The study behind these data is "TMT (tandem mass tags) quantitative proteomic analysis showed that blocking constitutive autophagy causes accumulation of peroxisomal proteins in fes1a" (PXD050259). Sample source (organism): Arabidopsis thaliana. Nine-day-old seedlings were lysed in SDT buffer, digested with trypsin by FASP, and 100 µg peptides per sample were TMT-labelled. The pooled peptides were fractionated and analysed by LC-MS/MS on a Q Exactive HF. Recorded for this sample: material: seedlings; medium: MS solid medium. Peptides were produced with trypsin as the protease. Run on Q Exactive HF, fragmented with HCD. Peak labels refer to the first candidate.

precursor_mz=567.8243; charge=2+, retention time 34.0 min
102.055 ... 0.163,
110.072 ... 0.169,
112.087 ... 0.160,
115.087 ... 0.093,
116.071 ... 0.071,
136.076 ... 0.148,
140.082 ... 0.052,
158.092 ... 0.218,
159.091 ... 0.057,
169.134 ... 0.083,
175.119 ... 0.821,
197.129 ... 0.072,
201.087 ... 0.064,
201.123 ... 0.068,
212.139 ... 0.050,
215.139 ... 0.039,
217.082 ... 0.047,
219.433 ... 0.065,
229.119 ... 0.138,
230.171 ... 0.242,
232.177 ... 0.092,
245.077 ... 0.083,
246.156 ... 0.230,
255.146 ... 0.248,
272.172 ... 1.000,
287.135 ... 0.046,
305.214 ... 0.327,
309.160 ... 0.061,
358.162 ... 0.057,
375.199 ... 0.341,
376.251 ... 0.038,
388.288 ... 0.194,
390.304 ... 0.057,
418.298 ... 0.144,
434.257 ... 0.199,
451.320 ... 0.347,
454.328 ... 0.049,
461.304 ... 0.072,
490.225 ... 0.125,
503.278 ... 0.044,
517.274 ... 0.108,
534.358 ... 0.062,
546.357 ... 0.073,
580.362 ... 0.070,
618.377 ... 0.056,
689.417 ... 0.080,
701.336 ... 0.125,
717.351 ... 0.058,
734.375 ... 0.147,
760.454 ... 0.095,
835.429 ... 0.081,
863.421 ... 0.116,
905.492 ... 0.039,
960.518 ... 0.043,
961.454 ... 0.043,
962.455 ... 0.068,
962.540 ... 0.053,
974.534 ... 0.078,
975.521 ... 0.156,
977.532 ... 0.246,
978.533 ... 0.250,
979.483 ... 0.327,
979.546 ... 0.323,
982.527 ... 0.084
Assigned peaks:
y1: 175.119
y3: 375.199
y5: 517.274
y7: 717.351
b1: 418.298
b3: 618.377
b4: 689.417
b5: 760.454
y1-NH3: 158.092
y2-NH3: 287.135
a1: 390.304
imm E: 102.055
imm R-NH3: 112.087
whole tag: 305.214
Interpretation: (tmtpro)-LAEAAAER - probable, 95%
Chemical formula: C42[13C]7H84N12[15N]2O16; Calculated monoisotopic mass: 1133.6365 Da; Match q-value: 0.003; Source protein: Serine/threonine protein phosphatase 2A 57 kDa regulatory subunit B' beta isoform (B'BETA, O04376); Position in protein: 479-486; Observed mass: 1133.634 Da